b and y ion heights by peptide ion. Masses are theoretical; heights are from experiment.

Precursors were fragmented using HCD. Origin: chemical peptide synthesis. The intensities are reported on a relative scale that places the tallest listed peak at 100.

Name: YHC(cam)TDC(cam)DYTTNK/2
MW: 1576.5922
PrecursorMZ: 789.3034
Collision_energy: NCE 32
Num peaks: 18
147.1128 6 y1
261.1557 17 y2
301.1295 100 b2
362.2034 13 y3
461.1602 21 b3
463.2511 13 y4
626.3144 11 y5
677.2348 5 b5
707.7717 29 y11 2+
741.3414 3 y6
901.3720 8 y7
952.2924 12 b7
1016.3989 9 y8
1115.3557 7 b8
1117.4467 17 y9
1216.4034 3 b9
1277.4773 48 y10
1317.4510 3 b10

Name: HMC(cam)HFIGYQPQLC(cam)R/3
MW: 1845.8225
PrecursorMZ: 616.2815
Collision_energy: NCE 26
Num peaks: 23
175.1190 7 y1
269.1067 3 b2
283.6017 2 b4 2+
337.1761 25 y5 2+
357.1360 24 b5 2+
413.6780 17 b6 2+
429.1373 2 b3
442.1887 19 b7 2+
448.2337 4 y3
523.7204 15 b8 2+
566.1962 14 b4
576.2922 4 y4
587.7497 42 b9 2+
673.3450 100 y5
713.2646 8 b5
801.4036 7 y6
826.3487 9 b6
883.3702 8 b7
964.4669 7 y7
1021.4884 27 y8
1046.4335 9 b8
1134.5724 3 y9
1174.4921 8 b9

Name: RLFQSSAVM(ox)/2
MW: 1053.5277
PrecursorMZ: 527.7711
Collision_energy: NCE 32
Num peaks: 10
166.0532 100 y1
265.1216 21 y2
270.1924 1 b2
273.1634 3 b4 2+
417.2609 2 b3
545.3195 6 b4
632.3515 3 b5
719.3835 10 b6
790.4206 62 b7
889.4890 60 b8

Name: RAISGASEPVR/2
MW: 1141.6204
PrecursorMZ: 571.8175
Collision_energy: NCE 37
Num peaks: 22
175.1190 99 y1
228.1455 3 b2
274.1874 2 y2
278.6637 2 b6 2+
322.1797 1 b7 2+
341.2296 3 b3
371.2401 75 y3
428.2616 2 b4
435.2274 2 b9 2+
485.2831 3 b5
500.2827 4 y4
556.3202 13 b6
587.3148 5 y5
643.3522 15 b7
658.3519 5 y6
715.3734 13 y7
772.3948 100 b8
802.4053 30 y8
869.4476 4 b9
915.4894 19 y9
968.5160 21 b10
986.5266 32 y10

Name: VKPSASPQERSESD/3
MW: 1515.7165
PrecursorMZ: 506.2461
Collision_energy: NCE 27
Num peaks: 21
134.0448 44 y1
221.0768 46 y2
228.1707 41 b2
285.6659 4 b6 2+
334.1923 2 b7 2+
398.2216 4 b8 2+
474.2069 100 y8 2+
483.2926 6 b5
517.7229 9 y9 2+
570.3246 26 b6
593.2526 16 y5
645.2839 62 y12 2+
648.8307 29 b12 2+
692.3468 21 b13 2+
709.3313 6 y13 2+
722.2952 45 y6
850.3537 18 y7
947.4065 25 y8
1034.4385 4 y9
1105.4756 2 y10
1192.5077 4 y11

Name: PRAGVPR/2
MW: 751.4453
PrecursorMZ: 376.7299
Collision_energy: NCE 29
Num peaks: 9
175.1190 48 y1
254.1611 24 b2
272.1717 16 y2
328.2036 27 y6 2+
382.2197 14 b4
428.2616 17 y4
481.2881 84 b5
499.2987 100 y5
578.3409 4 b6

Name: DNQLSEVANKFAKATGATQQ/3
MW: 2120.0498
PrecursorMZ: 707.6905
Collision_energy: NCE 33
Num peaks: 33
147.0764 100 y1
230.0771 39 b2
275.1350 11 y2
358.1357 67 b3
376.1827 6 y3
471.2198 19 b4
504.2412 1 y5
558.2518 4 b5
605.2889 2 y6
632.8359 1 y12 2+
659.3253 3 b12 2+
668.3544 2 y13 2+
676.3260 2 y7
687.2944 2 b6
717.8886 2 y14 2+
758.8914 2 b14 2+
782.4099 3 y15 2+
786.3629 5 b7
804.4210 4 y8
809.4152 7 b15 2+
825.9259 10 y16 2+
873.4445 4 b17 2+
875.4581 5 y9
882.4680 6 y17 2+
923.9683 3 b18 2+
946.4973 3 y18 2+
987.9976 3 b19 2+
1022.5266 4 y10
1150.6215 2 y11
1246.6062 2 b11
1264.6644 2 y12
1317.6433 4 b12
1335.7015 2 y13

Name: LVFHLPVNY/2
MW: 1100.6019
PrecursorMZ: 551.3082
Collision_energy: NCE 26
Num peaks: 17
182.0812 78 y1
213.1598 24 b2
296.1241 63 y2
354.2156 10 b6 2+
395.1925 2 y3
403.7498 6 b7 2+
460.7713 24 b8 2+
492.2453 18 y4
497.2871 21 b4
605.3293 5 y5
610.3712 100 b5
707.4239 13 b6
742.3882 2 y6
806.4923 97 b7
889.4567 27 y7
920.5353 67 b8
988.5251 3 y8

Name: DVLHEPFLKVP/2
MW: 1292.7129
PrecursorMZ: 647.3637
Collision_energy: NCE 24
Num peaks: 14
116.0706 5 y1
215.1026 1 b2
215.1390 8 y2
343.2340 2 y3
465.2456 1 b4
483.7740 2 y8 2+
540.2979 12 b9 2+
589.8320 100 b10 2+
594.2882 5 b5
700.4392 2 y6
838.4094 2 b7
951.4935 14 b8
1079.5884 10 b9
1178.6569 3 b10